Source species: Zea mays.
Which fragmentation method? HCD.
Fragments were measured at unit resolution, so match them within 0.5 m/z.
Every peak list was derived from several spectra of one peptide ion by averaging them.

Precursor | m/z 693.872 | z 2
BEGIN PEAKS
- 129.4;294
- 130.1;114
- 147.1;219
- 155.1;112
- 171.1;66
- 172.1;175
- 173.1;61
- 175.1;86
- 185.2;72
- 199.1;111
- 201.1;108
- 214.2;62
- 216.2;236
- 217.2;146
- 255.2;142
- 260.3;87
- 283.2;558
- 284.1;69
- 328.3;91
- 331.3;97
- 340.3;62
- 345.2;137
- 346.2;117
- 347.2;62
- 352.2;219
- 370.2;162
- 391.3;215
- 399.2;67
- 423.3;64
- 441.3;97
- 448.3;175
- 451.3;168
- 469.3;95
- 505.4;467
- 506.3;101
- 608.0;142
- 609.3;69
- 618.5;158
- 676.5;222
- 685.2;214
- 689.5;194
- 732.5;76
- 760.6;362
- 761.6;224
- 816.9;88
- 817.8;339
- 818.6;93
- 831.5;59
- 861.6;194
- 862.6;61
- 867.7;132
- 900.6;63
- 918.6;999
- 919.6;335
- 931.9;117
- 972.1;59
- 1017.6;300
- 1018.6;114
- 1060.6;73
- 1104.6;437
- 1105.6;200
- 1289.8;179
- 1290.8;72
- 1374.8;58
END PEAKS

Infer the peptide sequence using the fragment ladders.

The 2+ precursor at m/z 693.872 corresponds to a neutral mass of 1385.729 Da.

y series | from C-terminus | start H2O + H+ (19.018):
y1 147.1: +128.1 = K/Q
y3 391.3: +244.2 = a gap consistent with D + E, or F + P, or L/I + M, or M(+15.99) + P
y4 448.3: +57.0 = G
y5 505.4: +57.1 = G
y6 618.5: +113.1 = L/I
y7 689.5: +71.0 = A
y8 760.6: +71.1 = A
y9 861.6: +101.0 = T
y10 918.6: +57.0 = G
y11 1017.6: +99.0 = V
y12 1104.6: +87.0 = S
y14 1289.8: +185.2 = a gap consistent with A + N, or G + K/Q
Taking the last y ion from MH+ leaves 96.9 = P

Reading from the N-terminal end, the b series starts at a proton (1.007):
b2 155.1: +154.1 = a gap consistent with G + P
b3 283.2: +128.1 = K/Q
b4 370.2: +87.0 = S
b5 469.3: +99.1 = V

Joining the ladders at b 155.1 and y 1289.8: 57.2 = G

What the steps support is PG(K/Q)SVGTAALGG{244.2}(K/Q); they leave the rest open. Mass does not tell L from I, so L stands for either.

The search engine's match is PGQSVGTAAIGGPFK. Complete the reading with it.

244.2 Da is PF, whose residues add up to 244.121.
Whole peptide: calculated 1385.730 Da, measured 1385.729.

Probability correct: 99%
Peaks accounted for: 147.1 = y1; 155.1 = b2; 255.2 = a3; 283.2 = b3; 345.2 = y7^2+; 352.2 = b4-18; 370.2 = b4; 391.3 = y3; 441.3 = a5; 448.3 = y4; 451.3 = b5-18; 469.3 = b5; 505.4 = y5; 506.3 = y5 iso1; 608.0 = y13-18^2+; 609.3 = b7-18; 618.5 = y6; 685.2 = precursor-18^2+; 689.5 = y7; 760.6 = y8; 761.6 = y8 iso1; 861.6 = y9; 862.6 = y9 iso1; 900.6 = y10-18; 918.6 = y10; 919.6 = y10 iso1; 1017.6 = y11; 1018.6 = y11 iso1; 1104.6 = y12; 1105.6 = y12 iso1; 1289.8 = y14; 1290.8 = y14 iso1